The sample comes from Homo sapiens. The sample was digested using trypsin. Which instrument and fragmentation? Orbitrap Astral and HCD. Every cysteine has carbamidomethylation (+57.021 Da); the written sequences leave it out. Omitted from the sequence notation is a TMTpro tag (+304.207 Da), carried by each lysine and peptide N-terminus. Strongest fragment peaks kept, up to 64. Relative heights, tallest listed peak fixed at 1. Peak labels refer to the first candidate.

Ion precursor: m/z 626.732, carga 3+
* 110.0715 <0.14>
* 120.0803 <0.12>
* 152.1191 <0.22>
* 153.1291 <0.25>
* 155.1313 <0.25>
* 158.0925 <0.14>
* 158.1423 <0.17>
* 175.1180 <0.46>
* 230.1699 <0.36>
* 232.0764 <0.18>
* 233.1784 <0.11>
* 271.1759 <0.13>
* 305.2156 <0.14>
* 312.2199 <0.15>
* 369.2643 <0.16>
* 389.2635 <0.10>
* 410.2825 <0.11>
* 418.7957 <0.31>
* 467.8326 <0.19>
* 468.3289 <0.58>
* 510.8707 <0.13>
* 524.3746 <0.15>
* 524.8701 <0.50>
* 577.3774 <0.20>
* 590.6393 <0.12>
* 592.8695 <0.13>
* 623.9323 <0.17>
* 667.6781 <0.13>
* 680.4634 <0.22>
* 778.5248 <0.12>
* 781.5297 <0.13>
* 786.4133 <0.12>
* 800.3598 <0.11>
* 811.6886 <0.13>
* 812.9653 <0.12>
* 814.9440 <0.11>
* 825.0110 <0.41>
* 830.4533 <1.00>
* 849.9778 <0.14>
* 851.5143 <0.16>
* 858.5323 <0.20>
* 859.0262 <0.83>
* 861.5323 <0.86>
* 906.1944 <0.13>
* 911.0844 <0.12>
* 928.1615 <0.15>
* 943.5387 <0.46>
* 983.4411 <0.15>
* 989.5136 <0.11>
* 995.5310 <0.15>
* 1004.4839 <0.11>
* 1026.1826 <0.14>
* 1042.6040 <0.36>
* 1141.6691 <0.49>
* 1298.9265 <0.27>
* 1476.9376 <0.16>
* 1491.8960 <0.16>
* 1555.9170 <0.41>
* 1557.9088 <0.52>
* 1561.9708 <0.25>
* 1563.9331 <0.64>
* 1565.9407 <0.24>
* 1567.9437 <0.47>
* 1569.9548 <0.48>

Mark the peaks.
y1 +R = 175.1180, y7 = 830.4533, y8 +L = 943.5387, y9 +V = 1042.6040, y10 +V = 1141.6691, b1++ +K = 369.2643, b2++ +V = 418.7957, b3++ +V = 468.3289, b4++ +L = 524.8701, b7++ +PTL = 680.4634, y1-NH3 = 158.0925, y2-NH3 = 271.1759, b2-NH3++ = 410.2825, whole tag = 305.2156

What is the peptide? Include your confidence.
KVVLPTLACLR (99%)

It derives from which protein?
1-phosphatidylinositol 4,5-bisphosphate phosphodiesterase beta-1 (PLCB1, Q9NQ66), residues 736 to 746.

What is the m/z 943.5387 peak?
The signal at m/z 943.5387 is annotated y8: the last 8 residues (LPTLACLR), charge 1+.

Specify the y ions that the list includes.
y1, y7, y8, y9 and y10.

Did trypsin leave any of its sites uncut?
Missed after K1; count 1.